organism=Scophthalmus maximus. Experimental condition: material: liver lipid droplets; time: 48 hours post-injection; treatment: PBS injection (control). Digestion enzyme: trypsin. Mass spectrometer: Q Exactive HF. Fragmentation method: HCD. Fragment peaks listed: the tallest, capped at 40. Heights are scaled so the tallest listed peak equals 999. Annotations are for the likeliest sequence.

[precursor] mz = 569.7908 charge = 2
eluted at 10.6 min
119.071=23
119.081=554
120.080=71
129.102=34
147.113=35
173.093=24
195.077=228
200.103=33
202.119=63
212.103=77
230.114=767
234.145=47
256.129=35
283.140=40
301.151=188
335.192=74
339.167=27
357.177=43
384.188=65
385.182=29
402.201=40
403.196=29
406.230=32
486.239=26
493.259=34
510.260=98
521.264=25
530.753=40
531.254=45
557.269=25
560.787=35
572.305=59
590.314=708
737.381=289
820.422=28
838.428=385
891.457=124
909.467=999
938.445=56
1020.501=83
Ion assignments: {"y(1)": 147.113, "y(2)": 234.145, "y(3)": 335.192, "y(4)": 406.230, "y(5)": 493.259, "y(6)": 590.314, "y(7)": 737.381, "y(8)": 838.428, "y(9)": 909.467, "b(2)": 230.114, "b(3)": 301.151, "b(4)": 402.201, "y(1)-18": 129.102, "y(6)-18": 572.305, "y(8)-18": 820.422, "y(9)-18": 891.457, "y(10)-17": 1020.501, "y(10)-18^2": 510.260, "b(2)-18": 212.103, "b(3)-18": 283.140, "b(4)-18": 384.188, "b(5)-18": 531.254, "a(2)": 202.119, "precursor-18^2": 560.787, "internal-AT": 173.093, "internal-QA": 200.103, "internal-PSA": 256.129, "internal-PSAT": 357.177, "internal-FPSA": 403.196, "imm F": 120.080}
Likeliest peptide: TQATFPSATSK - 0.99
Error: +0.4 ppm
Matched intensity: 82%
Cleavages seen: 9 of 10
Residues the ladder does not order: T1-Q2